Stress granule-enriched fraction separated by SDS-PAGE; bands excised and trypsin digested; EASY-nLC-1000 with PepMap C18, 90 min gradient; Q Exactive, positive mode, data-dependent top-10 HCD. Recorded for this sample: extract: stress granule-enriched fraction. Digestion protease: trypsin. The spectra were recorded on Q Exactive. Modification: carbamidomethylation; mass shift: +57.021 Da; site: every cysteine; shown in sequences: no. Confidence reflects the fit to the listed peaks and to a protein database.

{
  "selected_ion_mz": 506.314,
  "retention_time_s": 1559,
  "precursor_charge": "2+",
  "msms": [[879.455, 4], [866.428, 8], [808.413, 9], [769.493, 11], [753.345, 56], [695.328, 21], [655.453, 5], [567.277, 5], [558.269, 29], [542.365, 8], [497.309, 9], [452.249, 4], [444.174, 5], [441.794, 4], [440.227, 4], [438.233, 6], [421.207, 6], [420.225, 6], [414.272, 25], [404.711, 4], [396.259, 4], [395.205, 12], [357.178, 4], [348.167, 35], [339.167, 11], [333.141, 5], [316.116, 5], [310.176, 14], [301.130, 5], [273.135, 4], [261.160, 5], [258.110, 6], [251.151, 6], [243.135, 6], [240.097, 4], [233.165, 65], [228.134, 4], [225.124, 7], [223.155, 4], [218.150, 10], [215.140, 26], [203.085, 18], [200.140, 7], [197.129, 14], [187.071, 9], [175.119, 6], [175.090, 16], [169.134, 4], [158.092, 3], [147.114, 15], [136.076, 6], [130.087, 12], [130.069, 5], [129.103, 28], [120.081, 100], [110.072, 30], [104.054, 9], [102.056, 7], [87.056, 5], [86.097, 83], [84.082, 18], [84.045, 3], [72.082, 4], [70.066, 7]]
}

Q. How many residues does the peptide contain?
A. Residue count: 9.

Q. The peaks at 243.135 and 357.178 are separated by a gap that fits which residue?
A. Subtraction gives 114.043, which matches the residue mass of asparagine (N) (114.043).

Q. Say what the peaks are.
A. 147.114 (y1 +K), 218.150 (y2 +A), 414.272 (y4 +PV), 542.365 (y5 +K), 655.453 (y6 +L), 769.493 (y7 +N), 441.794 (y8^2+ +L), 243.135 (b2 +EL), 357.178 (b3 +N), 129.103 (y1-H2O), 130.087 (y1-NH3), 200.140 (y2-H2O), 396.259 (y4-H2O), 225.124 (b2-H2O), 339.167 (b3-H2O), 452.249 (b4-H2O), 102.056 (a1), 215.140 (a2), 497.309 (parent-H2O^2+), 70.066 (immonium P), 72.082 (immonium V), 84.045 (immonium E-H2O), 84.082 (immonium K-NH3), 86.097 (immonium L/I), 87.056 (immonium N)

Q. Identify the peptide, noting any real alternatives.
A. ELNLKPVAK, 0.99
Probably co-isolated: MALHYYGR (2+), giving 175.119 (y1), 203.085 (b2), 395.205 (y3), 558.269 (y4), 695.328 (y5), 808.413 (y6), 879.455 (y7)